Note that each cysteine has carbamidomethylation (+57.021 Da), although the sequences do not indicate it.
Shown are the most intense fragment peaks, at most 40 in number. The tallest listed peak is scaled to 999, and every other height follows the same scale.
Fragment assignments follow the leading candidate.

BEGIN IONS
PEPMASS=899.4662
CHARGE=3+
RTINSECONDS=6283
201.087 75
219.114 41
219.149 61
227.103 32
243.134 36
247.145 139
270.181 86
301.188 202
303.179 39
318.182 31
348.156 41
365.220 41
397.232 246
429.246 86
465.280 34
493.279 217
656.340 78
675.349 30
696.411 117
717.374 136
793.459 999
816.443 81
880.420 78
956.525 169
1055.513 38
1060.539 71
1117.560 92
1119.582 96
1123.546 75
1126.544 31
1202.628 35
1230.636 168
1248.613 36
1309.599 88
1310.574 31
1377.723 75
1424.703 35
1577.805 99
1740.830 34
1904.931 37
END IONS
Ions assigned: y3 +PGK = 301.188; y5 +GA = 429.246; y8 +PAV = 696.411; y9 +P = 793.459; y9 2+ = 397.232; y10 +Y = 956.525; y11 +Y = 1119.582; y12 +E = 1248.613; b10 = 1060.539; b11 +G = 1117.560; b12 +L = 1230.636; b13 +F = 1377.723; b15 +AE = 1577.805; b16 +Y = 1740.830; int. AE = 201.087; int. FA = 219.114; int. PE = 227.103; int. EL = 243.134; int. VGL = 270.181; int. GLF = 318.182; int. FAE = 348.156; int. PPAV = 365.220; int. PPAVGA = 493.279
Peptide call: LDGPELAHQVGLFAEYYPPAVGAPGK
Confidence: 90%
Other possibilities: n/a
Mods: none
Molecular formula: C126H186N30O36
Bonds covered: 11 of 25
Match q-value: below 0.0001
Taxon: Paracoccus denitrificans
Neutral mass: 2695.377 Da

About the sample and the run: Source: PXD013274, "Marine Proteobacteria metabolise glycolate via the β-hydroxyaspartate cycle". The sample material stems from Paracoccus denitrificans PD1222. Sample details: strain: PD1222; material: cells; time: mid-exponential phase; extract: SDS lysate, tryptic peptides (SP3). The protease used was trypsin. The spectra were recorded on Q Exactive.